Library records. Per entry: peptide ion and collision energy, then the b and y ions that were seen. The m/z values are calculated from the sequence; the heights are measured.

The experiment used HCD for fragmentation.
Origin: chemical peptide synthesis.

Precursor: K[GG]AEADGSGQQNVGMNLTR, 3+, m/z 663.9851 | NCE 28
(175.119 4) "y1"
(276.167 6) "y2"
(314.182 4) "b2"
(387.175 1) "b7++"
(389.251 3) "y3"
(395.716 1) "y7++"
(415.686 3) "b8++"
(443.225 8) "b3"
(479.715 5) "b9++"
(503.294 10) "y4"
(514.262 5) "b4"
(516.766 2) "y9++"
(543.744 7) "b10++"
(600.766 11) "b11++"
(629.289 8) "b5"
(634.334 10) "y5"
(650.300 11) "b12++"
(686.310 6) "b6"
(691.356 100) "y6"
(773.342 13) "b7"
(774.365 3) "y15++"
(790.424 22) "y7"
(830.364 8) "b8"
(904.467 27) "y8"
(958.422 11) "b9"
(1032.526 11) "y9"
(1086.481 4) "b10"
(1200.524 3) "b11"

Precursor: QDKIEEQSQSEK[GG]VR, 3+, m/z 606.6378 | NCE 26
(175.119 15) "y1"
(274.187 12) "y2"
(366.704 10) "y5++"
(430.733 6) "y6++"
(436.211 14) "b7++"
(474.249 15) "y7++"
(479.727 6) "b8++"
(516.325 21) "y3"
(538.278 5) "y8++"
(543.757 6) "b9++"
(587.273 10) "b10++"
(602.799 9) "y9++"
(645.368 27) "y4"
(723.863 4) "y11++"
(732.400 100) "y5"
(743.357 11) "b6"
(787.910 12) "y12++"
(822.397 10) "b13++"
(860.458 27) "y6"
(871.416 7) "b7"
(947.490 27) "y7"
(958.448 11) "b8"

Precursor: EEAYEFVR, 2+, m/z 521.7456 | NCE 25
(175.119 18) "y1"
(259.092 20) "b2"
(274.187 18) "y2"
(330.130 7) "b3"
(357.184 20) "y5++"
(392.703 11) "y6++"
(421.256 68) "y3"
(550.298 100) "y4"
(713.362 42) "y5"
(784.399 47) "y6"
(913.441 2) "y7"

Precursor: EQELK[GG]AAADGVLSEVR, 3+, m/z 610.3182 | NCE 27
(175.119 4) "y1"
(258.108 10) "b2"
(274.187 10) "y2"
(302.177 7) "y5++"
(351.711 2) "y6++"
(387.151 5) "b3"
(403.230 8) "y3"
(442.727 1) "b7++"
(473.254 1) "y9++"
(478.246 1) "b8++"
(490.262 58) "y4"
(500.235 3) "b4"
(535.759 1) "b9++"
(564.270 2) "b10++"
(603.346 100) "y5"
(613.804 2) "b11++"
(665.360 11) "y12++"
(702.414 10) "y6"
(721.902 6) "y13++"
(742.373 3) "b5"
(759.436 26) "y7"
(786.423 5) "y14++"
(813.410 3) "b6"
(874.463 26) "y8"
(884.447 2) "b7"
(945.500 14) "y9"
(955.484 2) "b8"
(1016.537 5) "y10"
(1087.574 5) "y11"
(1127.533 3) "b10"
(1226.601 2) "b11"